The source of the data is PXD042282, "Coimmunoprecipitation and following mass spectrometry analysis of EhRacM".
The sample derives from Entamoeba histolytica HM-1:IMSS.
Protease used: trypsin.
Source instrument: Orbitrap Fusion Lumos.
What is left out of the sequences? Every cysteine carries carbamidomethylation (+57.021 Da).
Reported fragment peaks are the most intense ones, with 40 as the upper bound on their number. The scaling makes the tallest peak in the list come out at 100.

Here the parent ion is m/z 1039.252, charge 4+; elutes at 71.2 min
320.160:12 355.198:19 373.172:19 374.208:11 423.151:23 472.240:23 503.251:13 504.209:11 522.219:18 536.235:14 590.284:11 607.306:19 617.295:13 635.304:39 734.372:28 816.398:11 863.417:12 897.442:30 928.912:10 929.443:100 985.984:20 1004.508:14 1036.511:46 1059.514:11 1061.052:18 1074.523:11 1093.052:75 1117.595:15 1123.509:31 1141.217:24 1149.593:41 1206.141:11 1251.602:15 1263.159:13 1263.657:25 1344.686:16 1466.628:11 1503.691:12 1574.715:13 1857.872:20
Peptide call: VYGSDLVEADSNSEYNLILTIPEKHDKPEEFAM[+15.9949]NAAK
Certainty: strong, 90%
Molecular formula: C182H281N45O64S; Theoretical neutral mass: 4152.9838 Da; Share of listed intensity explained: 85%; Backbone bonds with an ion: 17 of 36; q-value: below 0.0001; Order taken from the database: V1-G3, S4-D5, A9-E14, P22-E23, H25-D26, P28-K37
Interpreted peaks:
1123.51  y10+
1251.60  y11+
1503.69  y13+
816.40  y14++
1857.87  y16+
929.44  y16++
985.98  y17++
1036.51  y18++
1093.05  y19++
1149.59  y20++
1206.14  y21++
1263.16  y22++
1344.69  y23++
320.16  b3+
522.22  b5+
635.30  b6+
734.37  b7+
863.42  b8+
1466.63  b14+
1059.51  y10-CH4SO+
897.44  y16-CH4SO++
1004.51  y18-CH4SO++
1061.05  y19-CH4SO++
1117.60  y20-CH4SO++
504.21  b5-H2O+
617.30  b6-H2O+
607.31  a6+
355.20  internal-PEK
373.17  internal-GSDL
423.15  internal-YGSD
1263.66  y22++ isotope